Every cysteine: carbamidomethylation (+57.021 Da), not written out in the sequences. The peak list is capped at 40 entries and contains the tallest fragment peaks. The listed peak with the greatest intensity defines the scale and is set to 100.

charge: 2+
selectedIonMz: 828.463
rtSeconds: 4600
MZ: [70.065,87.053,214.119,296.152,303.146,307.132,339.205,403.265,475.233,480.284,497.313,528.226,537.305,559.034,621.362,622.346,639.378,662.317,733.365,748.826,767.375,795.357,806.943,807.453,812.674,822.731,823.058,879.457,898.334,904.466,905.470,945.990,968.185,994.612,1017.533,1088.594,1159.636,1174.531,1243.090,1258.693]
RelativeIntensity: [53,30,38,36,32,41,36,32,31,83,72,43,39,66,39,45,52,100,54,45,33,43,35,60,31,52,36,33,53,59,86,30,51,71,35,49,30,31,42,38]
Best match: GILNVAAIK(carb)APGFGER
Estimated probability: 0.40
Precursor neutral mass: 1654.911 Da
Ions assigned: P immonium at 70.065 | int. NV at 214.119 | b_5-NH3+ at 480.284 | b_5+ at 497.313 | b_7-H2O+ at 621.362 | b_7-NH3+ at 622.346 | b_7+ at 639.378 | y_6+ at 662.317 | y_7+ at 733.365 | y_8+ at 904.466 | b_10+ at 994.612 | y_9+ at 1017.533 | y_10+ at 1088.594 | y_11+ at 1159.636 | y_12+ at 1258.693

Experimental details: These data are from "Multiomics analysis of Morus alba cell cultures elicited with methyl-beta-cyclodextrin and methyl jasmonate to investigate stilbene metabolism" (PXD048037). The sample analysed here came from Morus alba. Recorded for this sample: material: suspension culture cells; extract: total protein, phenol extraction, tryptic digest. Enzyme used for proteolysis: trypsin. How were the spectra acquired? On 6550 iFunnel Q-TOF LC/MS, using CID.